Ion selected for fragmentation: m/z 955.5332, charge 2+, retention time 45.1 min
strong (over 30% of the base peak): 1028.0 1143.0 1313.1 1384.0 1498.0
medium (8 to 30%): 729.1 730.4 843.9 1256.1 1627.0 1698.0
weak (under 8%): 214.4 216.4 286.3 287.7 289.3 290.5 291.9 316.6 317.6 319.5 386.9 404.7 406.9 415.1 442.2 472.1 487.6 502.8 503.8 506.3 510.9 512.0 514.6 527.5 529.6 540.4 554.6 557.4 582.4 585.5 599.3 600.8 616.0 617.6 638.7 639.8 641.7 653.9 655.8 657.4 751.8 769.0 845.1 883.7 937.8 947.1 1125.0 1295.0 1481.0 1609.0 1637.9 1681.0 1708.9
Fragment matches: 843.9 = y7+; 1028.0 = y9+ +AI; 514.6 = y9++; 1143.0 = y10+ +D; 1256.1 = y11+ +L; 1313.1 = y12+ +G; 1384.0 = y13+ +A; 1498.0 = y14+ +N; 1627.0 = y15+ +E; 1698.0 = y16+ +A; 655.8 = b7+; 883.7 = b9+ +LD; 1125.0 = y10-H2O+; 1295.0 = y12-H2O+; 1481.0 = y14-NH3+; 638.7 = b7-NH3+; 751.8 = b8-NH3+; 937.8 = b10-NH3+; 639.8 = b7-NH3+ isotope
Proposed peptide: VLAENAGLDAIDLLVDLR (confidence 98%)
Mods: none
Calculated mass: 1909.0520 Da
Precursor mass error: -0.1 ppm
Explained intensity: 74%
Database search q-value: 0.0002

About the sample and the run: Conditions of this sample: run type: fraction series; organism: Candidatus Nanohaloarchaeum antarcticus with Halorubrum lacusprofundi (enrichment co-culture); material: cells (whole cell protein extract); extract: SDS-PAGE gel slice, in-gel trypsin digest; fraction: gel slice 52-95 kDa. Digest: trypsin. Acquired on Orbitrap Fusion Lumos. Expect fragment mass errors of up to 0.5 m/z.